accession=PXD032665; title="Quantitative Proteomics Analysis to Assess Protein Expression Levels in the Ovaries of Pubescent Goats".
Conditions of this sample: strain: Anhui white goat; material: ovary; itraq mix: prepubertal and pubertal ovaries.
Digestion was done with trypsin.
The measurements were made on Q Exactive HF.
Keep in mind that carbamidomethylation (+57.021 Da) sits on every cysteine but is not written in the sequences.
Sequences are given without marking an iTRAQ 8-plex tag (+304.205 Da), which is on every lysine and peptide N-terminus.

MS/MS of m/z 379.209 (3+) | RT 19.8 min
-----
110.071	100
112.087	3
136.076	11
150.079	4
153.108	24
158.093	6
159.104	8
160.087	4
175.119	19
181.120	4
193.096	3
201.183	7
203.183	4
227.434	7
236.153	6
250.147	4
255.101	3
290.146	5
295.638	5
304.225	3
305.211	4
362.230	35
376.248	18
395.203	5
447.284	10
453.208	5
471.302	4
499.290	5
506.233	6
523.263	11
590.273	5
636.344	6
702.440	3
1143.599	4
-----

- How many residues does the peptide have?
  Peptide length = 7 residues.

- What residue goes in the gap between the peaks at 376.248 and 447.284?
  The gap equals 71.036 and corresponds to alanine (A), which has a residue mass of 71.037.

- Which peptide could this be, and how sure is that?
  AAVHYDR
Reliability: high

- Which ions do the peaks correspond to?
  175.12 [y1] | 290.15 [y2] | 453.21 [y3] | 590.27 [y4] | 295.64 [y4++] | 376.25 [b1] | 447.28 [b2] | 158.09 [y1-NH3] | 110.07 [Imm-H] | 112.09 [Imm-R-NH3] | 136.08 [Imm-Y] | 305.21 [intact tag]